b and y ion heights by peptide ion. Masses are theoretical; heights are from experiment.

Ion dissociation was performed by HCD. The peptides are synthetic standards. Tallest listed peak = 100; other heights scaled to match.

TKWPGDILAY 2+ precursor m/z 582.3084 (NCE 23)
182.081	100	y1
230.150	47	b2
253.118	92	y2
343.169	1	b6++
366.202	11	y3
399.711	7	b7++
416.229	44	b3
456.253	44	b8++
479.286	3	y4
491.771	90	b9++
513.282	7	b4
531.785	1	y9++
570.303	2	b5
594.313	1	y5
651.335	4	y6
685.330	9	b6
748.388	58	y7
798.414	40	b7
911.499	96	b8
934.467	55	y8
982.536	91	b9
1062.562	2	y9

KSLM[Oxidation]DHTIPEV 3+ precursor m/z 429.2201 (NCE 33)
118.086	100	y1
216.134	8	b2
247.129	2	y2
329.218	3	b3
344.182	29	y3
364.673	19	b6++
415.197	60	b7++
457.266	16	y4
471.739	18	b8++
520.266	4	b9++
591.281	2	b5
829.387	9	b7
942.471	7	b8

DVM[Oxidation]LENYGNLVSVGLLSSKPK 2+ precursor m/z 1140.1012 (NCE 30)
215.103	6	b2
244.166	44	y2
362.138	90	b3
372.261	9	y3
459.293	14	y4
475.222	35	b4
546.325	34	y5
604.265	31	b5
659.409	17	y6
718.308	13	b6
772.493	11	y7
829.514	67	y8
838.473	11	y16++
881.371	37	b7
902.994	11	y17++
928.583	22	y9
959.536	19	y18++
1015.615	100	y10
1033.054	17	y19++
1052.435	8	b9
1114.683	55	y11
1165.519	32	b10
1227.767	23	y12
1264.588	10	b11
1341.810	13	y13
1398.832	86	y14
1561.895	37	y15
1675.938	45	y16
1804.980	22	y17
1918.064	7	y18

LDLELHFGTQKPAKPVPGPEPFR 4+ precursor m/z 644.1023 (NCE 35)
175.119	39	y1
229.118	59	b2
323.171	36	y5++
342.202	15	b3
400.208	93	y7++
419.240	38	y3
471.245	9	b4
498.269	17	y9++
548.283	7	y4
562.317	15	y10++
645.336	63	y5
646.362	25	y12++
664.027	23	y18+++
701.721	6	y19+++
702.357	46	y6
710.409	9	y13++
721.388	13	b6
774.438	32	y14++
782.430	19	y21+++
799.410	100	y7
820.773	16	y22+++
853.473	16	y16++
887.996	10	b16++
898.478	8	y8
927.007	11	y17++
995.531	56	y9
995.536	56	y18++

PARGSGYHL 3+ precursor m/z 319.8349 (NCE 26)
132.102	16	y1
163.103	1	b3++
169.097	1	b2
235.130	1	b5++
245.126	1	y4++
263.640	3	b6++
269.161	17	y2
325.198	1	b3
345.172	4	b7++
395.204	6	y7++
413.701	8	b8++
430.722	100	y8++
432.224	1	y3
469.252	1	b5
489.246	3	y4
526.273	33	b6
633.299	3	y6
689.337	47	b7

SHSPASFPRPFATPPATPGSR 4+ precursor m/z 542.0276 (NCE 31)
175.119	10	y1
208.616	27	y4++
225.098	97	b2
259.140	6	y5++
312.130	61	b3
319.172	12	y3
343.185	18	y7++
391.711	81	y8++
416.225	86	y4
480.220	4	b5
484.241	4	b9++
517.273	27	y5
532.767	5	b10++
588.310	30	y6
606.301	9	b11++
635.320	4	b19+++
641.820	26	b12++
664.331	3	b20+++
685.363	100	y7
692.344	61	b13++
693.357	17	y20+++
714.321	4	b7
726.391	4	y14++
782.416	14	y8
811.373	6	b8
824.915	6	b16++
843.442	4	y16++
1383.680	4	b13

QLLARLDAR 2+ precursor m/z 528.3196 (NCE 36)
175.119	12	y1
242.150	6	b2
246.156	100	y2
351.206	1	y6++
355.234	3	b3
361.183	3	y3
407.748	1	y7++
426.271	1	b4
464.290	1	y8++
474.267	3	y4
582.372	3	b5
695.456	1	b6
701.405	1	y6
810.483	59	b7
814.489	1	y7
881.520	3	b8

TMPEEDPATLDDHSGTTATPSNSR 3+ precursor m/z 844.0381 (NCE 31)
175.119	4	y1
233.095	11	b2
262.151	3	y2
280.643	1	y5++
331.167	1	y6++
376.194	2	y3
463.226	2	y4
560.279	52	y5
608.289	9	y12++
661.326	21	y6
665.803	8	y13++
723.316	8	y14++
732.363	16	y7
779.858	10	y15++
830.382	13	y16++
833.411	17	y8
865.901	7	y17++
914.427	100	y18++
934.459	8	y9
971.940	15	y19++
991.480	26	y10
1036.462	18	y20++
1078.512	32	y11
1100.983	10	y21++
1149.510	19	y22++
1215.571	14	y12
1330.598	8	y13
1445.625	9	y14
1558.709	4	y15
1659.757	3	y16
1730.794	1	y17
1827.847	3	y18

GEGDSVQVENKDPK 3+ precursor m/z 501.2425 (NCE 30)
147.113	10	y1
187.071	29	b2
244.093	4	b3
244.166	100	y2
359.193	2	y3
479.254	5	y8++
528.788	2	y9++
572.304	7	y10++
601.330	3	y5
629.817	5	y11++
658.328	43	y12++
673.279	2	b7
730.373	5	y6
829.441	6	y7
957.500	6	y8